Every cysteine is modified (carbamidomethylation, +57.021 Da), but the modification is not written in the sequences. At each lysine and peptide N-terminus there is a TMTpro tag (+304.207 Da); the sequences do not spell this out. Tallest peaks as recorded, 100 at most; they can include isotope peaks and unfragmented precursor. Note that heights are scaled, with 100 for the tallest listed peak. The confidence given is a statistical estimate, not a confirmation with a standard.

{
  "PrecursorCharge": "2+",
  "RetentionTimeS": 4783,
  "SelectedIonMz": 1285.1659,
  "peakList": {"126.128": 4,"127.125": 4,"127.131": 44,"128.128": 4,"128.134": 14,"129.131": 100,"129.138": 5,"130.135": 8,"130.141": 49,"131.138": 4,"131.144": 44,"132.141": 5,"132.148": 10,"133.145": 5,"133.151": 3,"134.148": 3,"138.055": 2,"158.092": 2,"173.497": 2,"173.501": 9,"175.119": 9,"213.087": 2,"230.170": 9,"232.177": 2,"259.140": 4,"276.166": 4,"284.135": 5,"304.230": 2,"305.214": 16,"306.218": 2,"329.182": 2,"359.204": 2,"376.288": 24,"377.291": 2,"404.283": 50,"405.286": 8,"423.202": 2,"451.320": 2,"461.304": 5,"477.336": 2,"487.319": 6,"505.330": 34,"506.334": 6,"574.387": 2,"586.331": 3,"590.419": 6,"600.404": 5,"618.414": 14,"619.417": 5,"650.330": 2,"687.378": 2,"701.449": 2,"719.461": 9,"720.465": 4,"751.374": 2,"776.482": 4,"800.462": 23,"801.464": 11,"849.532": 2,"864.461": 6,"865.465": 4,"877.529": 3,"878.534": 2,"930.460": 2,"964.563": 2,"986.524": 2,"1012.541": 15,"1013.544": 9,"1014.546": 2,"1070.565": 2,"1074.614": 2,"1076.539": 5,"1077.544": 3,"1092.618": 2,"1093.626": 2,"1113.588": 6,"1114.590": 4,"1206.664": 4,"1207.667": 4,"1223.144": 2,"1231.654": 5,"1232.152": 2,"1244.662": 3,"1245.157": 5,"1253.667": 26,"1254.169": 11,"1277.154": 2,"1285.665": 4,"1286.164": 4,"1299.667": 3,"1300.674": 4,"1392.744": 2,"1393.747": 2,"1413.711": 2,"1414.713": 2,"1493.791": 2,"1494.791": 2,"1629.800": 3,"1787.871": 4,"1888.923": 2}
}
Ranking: {"VTITGTSQNWTPDLTNLM(+15.99)TR": "99%"}
Modifications: oxidation on M18
Theoretical neutral mass: 2568.3178 Da
Share of listed intensity explained: 85%
Bond coverage: 17 of 19
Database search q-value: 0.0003
Precursor neutral mass: 2568.317 Da
What each peak is: 175.119 = y1; 276.166 = y2; 423.202 = y3; 650.330 = y5; 751.374 = y6; 864.461 = y7; 1076.539 = y9; 404.283 = b1; 505.330 = b2; 618.414 = b3; 719.461 = b4; 776.482 = b5; 877.529 = b6; 964.563 = b7; 1092.618 = b8; 1206.664 = b9; 1392.744 = b10; 1493.791 = b11; 158.092 = y1-NH3; 259.140 = y2-NH3; 359.204 = y3-CH4SO; 586.331 = y5-CH4SO; 687.378 = y6-CH4SO; 800.462 = y7-CH4SO; 1012.541 = y9-CH4SO; 1113.588 = y10-CH4SO; 1299.667 = y11-CH4SO; 1413.711 = y12-CH4SO; 487.319 = b2-H2O; 600.404 = b3-H2O; 701.449 = b4-H2O; 1074.614 = b8-H2O; 376.288 = a1; 477.336 = a2; 590.419 = a3; 849.532 = a6; 213.087 = internal PD; 329.182 = internal LTN; 305.214 = intact tag; 126.128 = tag reporter; 127.125 = tag reporter; 127.131 = tag reporter; 128.128 = tag reporter; 128.134 = tag reporter; 129.131 = tag reporter; 129.138 = tag reporter; 130.135 = tag reporter; 130.141 = tag reporter; 131.138 = tag reporter; 131.144 = tag reporter; 132.141 = tag reporter; 132.148 = tag reporter; 133.145 = tag reporter; 133.151 = tag reporter; 134.148 = tag reporter; 306.218 = intact tag isotope; 377.291 = a1 isotope; 405.286 = b1 isotope; 506.334 = b2 isotope; 619.417 = b3 isotope; 720.465 = b4 isotope; 801.464 = y7-CH4SO isotope; 865.465 = y7 isotope; 878.534 = b6 isotope; 1013.544 = y9-CH4SO isotope; 1014.546 = y9-CH4SO 2nd isotope; 1077.544 = y9 isotope; 1093.626 = b8 isotope; 1114.590 = y10-CH4SO isotope; 1207.667 = b9 isotope; 1300.674 = y11-CH4SO isotope; 1393.747 = b10 isotope; 1414.713 = y12-CH4SO isotope; 1494.791 = b11 isotope

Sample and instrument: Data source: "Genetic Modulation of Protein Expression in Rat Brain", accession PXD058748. The sample was sourced from Rattus norvegicus. The sample: material: whole brain. Digestion was done with trypsin. Peptides were fragmented with HCD and the spectra were recorded on Orbitrap Fusion.